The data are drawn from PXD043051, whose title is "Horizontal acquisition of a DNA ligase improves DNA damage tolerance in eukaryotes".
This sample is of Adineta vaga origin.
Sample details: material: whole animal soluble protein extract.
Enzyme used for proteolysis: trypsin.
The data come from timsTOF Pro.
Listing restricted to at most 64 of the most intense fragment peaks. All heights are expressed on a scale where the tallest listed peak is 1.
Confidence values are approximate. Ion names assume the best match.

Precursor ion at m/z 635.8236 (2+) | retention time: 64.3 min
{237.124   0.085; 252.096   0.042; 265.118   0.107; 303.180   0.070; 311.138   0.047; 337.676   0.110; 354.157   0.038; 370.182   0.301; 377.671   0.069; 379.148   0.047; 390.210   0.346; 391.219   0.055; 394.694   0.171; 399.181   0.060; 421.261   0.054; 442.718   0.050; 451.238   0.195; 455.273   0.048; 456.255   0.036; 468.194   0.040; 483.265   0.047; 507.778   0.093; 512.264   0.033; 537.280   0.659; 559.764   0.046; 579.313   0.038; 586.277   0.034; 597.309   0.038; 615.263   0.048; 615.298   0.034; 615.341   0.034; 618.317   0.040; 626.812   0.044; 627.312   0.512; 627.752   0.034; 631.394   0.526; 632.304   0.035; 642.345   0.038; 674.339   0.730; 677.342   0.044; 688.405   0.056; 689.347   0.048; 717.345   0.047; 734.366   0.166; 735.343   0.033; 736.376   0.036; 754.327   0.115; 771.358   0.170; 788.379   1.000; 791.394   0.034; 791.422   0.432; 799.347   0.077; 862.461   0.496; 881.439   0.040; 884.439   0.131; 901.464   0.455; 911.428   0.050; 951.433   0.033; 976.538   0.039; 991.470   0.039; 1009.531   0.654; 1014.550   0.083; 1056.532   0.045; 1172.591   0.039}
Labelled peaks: y2 = 303.180, y3 = 390.210, y4 = 537.280, y5 = 674.339, y5++ = 337.676, y6 = 788.379, y6++ = 394.694, y7 = 901.464, y7++ = 451.238, y8 = 1014.550, y8++ = 507.778, b3 = 370.182, b4 = 483.265, b5 = 597.309, b6 = 734.366, b7 = 881.439, y6-NH3 = 771.358, y7-NH3 = 884.439, y7-NH3++ = 442.718, b6-NH3 = 717.345, b8-NH3 = 951.433, a4 = 455.273, p-H2O++ = 626.812, p-NH3++ = 627.312, int(NHF) = 399.181, int(LNHF) = 512.264
Leading candidate: C(+39.99)LLLNHFSQR (75%)
Observed mass: 1269.633 Da